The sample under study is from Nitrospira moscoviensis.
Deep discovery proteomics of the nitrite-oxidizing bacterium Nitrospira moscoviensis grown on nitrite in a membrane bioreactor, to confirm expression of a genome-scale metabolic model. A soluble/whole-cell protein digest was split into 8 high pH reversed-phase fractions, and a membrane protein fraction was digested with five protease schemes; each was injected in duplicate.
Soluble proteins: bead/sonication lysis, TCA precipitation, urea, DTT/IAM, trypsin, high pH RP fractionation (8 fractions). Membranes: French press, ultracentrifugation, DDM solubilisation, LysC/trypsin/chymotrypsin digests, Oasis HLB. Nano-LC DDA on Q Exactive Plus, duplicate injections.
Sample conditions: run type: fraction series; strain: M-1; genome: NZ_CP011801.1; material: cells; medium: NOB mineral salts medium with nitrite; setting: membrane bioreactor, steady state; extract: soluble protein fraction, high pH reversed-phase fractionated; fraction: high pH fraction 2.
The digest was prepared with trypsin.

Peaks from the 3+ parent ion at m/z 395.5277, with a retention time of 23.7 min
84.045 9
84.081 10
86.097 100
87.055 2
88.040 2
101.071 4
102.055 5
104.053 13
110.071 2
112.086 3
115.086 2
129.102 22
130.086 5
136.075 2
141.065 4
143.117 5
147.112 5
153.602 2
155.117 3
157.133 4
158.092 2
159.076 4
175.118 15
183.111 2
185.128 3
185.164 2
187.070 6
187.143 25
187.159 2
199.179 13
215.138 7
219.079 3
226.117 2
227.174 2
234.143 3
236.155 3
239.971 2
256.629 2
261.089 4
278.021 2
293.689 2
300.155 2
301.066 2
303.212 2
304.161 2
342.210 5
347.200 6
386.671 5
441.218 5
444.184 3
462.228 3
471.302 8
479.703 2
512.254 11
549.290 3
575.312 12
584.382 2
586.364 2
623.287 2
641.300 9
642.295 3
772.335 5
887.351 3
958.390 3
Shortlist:
- IIADMEAHER | near certain, 99%
Formula: C49H81N15O17S | Calculated mass: 1183.5656 Da | Mass error: -3.6 ppm | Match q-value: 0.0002 | Neutral mass: 1183.561 Da | Residues whose order the peaks leave open: none
Explained peaks:
y1 +R 175.12
y2 +E 304.16
y3 +H 441.22
y4 +A 512.25
y4^2+ 256.63
y5 +E 641.30
y6 +M 772.34
y6^2+ 386.67
y7 +D 887.35
y7^2+ 444.18
y8 +A 958.39
y8^2+ 479.70
b2 +II 227.17
y1-NH3 158.09
y5-H2O 623.29
a2 199.18
internal IA-CO 157.13
internal AD-CO 159.08
internal IA 185.13
internal AD 187.07
internal ME 261.09
internal IAD 300.16
imm E-H2O 84.05
imm L/I 86.10
imm D 88.04
imm E 102.06
imm M 104.05
imm H 110.07
imm R-NH3 112.09